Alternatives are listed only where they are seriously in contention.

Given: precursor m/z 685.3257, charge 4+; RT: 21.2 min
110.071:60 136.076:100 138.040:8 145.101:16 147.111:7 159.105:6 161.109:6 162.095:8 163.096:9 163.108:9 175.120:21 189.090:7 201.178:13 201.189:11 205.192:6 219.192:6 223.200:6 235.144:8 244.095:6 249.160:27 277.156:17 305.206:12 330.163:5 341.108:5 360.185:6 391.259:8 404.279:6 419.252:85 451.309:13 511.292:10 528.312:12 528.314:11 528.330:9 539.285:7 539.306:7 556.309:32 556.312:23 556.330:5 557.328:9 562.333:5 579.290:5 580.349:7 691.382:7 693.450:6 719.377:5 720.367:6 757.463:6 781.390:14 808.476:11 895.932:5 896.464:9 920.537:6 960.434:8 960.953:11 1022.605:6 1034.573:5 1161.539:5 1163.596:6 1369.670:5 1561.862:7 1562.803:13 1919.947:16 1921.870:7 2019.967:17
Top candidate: [+304.2054]-NHYVEGGDAGNRENYINELIR selected as M+1, probability 70%; else [+304.2054]-NHYVEGGDAGN[+0.9840]RENYINELIR, probability 10%; else something else, probability 20%
A deamidated peptide is hard to tell from a heavier isotope of the unmodified one.
Ions assigned for the first candidate: 110.071 -> imm(H); 136.076 -> imm(Y); 175.120 -> y1; 244.095 -> internal EN; 249.160 -> internal YI-CO; 277.156 -> internal YI; 305.206 -> whole tag; 360.185 -> b3++; 391.259 -> a1; 419.252 -> b1; 528.314 -> a2; 539.285 -> b2-NH3; 556.312 -> b2; 691.382 -> a3; 719.377 -> b3; 757.463 -> y6; 781.390 -> y13++; 895.932 -> y16++; 920.537 -> y7; 960.434 -> y17++; 1034.573 -> y8; 1163.596 -> y9; 1561.862 -> y13; 1919.947 -> y17

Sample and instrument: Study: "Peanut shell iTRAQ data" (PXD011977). The sample derives from Arachis hypogaea. Sample conditions: run type: fraction series; material: shell; extract: high-pH reversed-phase peptide fraction; itraq channels: mixed treatment conditions. Cleaved with trypsin. Acquired on TripleTOF 5600.